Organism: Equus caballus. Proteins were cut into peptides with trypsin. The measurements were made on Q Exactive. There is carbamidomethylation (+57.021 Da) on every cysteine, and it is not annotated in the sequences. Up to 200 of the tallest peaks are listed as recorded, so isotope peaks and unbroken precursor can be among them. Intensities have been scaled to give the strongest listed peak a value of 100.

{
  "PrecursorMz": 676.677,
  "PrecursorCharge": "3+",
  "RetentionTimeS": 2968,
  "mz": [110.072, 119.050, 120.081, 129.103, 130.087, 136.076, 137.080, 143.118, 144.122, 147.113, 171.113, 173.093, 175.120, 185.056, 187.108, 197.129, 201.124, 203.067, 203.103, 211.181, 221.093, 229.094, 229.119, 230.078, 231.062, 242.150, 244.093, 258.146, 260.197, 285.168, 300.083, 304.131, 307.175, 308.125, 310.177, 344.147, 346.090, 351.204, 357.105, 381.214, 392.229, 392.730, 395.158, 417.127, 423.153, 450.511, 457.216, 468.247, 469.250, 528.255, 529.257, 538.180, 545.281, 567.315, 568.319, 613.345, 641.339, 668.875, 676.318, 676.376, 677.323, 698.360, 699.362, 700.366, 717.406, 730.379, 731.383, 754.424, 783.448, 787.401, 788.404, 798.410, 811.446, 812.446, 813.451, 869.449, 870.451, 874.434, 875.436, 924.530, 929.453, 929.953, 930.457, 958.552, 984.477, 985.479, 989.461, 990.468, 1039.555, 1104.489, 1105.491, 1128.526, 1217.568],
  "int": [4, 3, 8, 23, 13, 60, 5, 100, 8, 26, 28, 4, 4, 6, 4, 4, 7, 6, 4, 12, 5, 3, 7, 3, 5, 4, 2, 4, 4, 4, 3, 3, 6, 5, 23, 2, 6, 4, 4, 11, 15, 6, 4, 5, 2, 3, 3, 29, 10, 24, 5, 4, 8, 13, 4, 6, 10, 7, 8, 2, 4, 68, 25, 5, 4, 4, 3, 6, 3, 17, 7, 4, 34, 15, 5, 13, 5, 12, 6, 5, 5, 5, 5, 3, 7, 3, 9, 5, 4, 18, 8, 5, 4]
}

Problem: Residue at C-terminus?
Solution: Lysine, symbol K.

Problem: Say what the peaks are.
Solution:
mz,ion
147.11,y1 +K
310.18,y2 +Y
381.21,y3 +A
468.25,y4 +S
567.32,y5 +V
730.38,y6 +Y
787.40,y7 +G
874.43,y8 +S
989.46,y9 +D
1104.49,y10 +D
1217.57,y11 +L
929.45,y17^2+
171.11,b2 +GI
242.15,b3 +A
698.36,b7
811.45,b8 +I
924.53,b9 +L
1039.56,b10 +D
129.10,y1-18
130.09,y1-17
143.12,a2
783.45,a8
185.06,internal-DS-18
187.11,internal-VS
201.12,internal-DI-28
203.07,internal-DS
221.09,internal-GY
229.12,internal-DI
231.06,internal-DD
244.09,internal-QD
258.15,internal-VSA
285.17,internal-RQ
308.13,internal-SGY
344.15,internal-LDD
423.15,internal-DSGY
457.22,internal-GRQD
136.08,Y immonium
137.08,Y immonium 13C
144.12,a2 13C
469.25,y4 13C
568.32,y5 13C
699.36,b7 13C
700.37,b7 13C2
731.38,y6 13C
788.40,y7 13C
812.45,b8 13C
813.45,b8 13C2
875.44,y8 13C
929.95,y17^2+ 13C
930.46,y17^2+ 13C2
990.47,y9 13C
1105.49,y10 13C

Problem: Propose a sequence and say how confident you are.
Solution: GIAGRQDILDDSGYVSAYK
Match probability: 0.99
Other candidates: none close

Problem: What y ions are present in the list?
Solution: y1, y2, y3, y4, y5, y6, y7, y8, y9, y10, y11 and y17.

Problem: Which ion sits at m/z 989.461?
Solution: m/z 989.461 is labelled y9, which refers to the last 9 residues (DSGYVSAYK), charge 1+.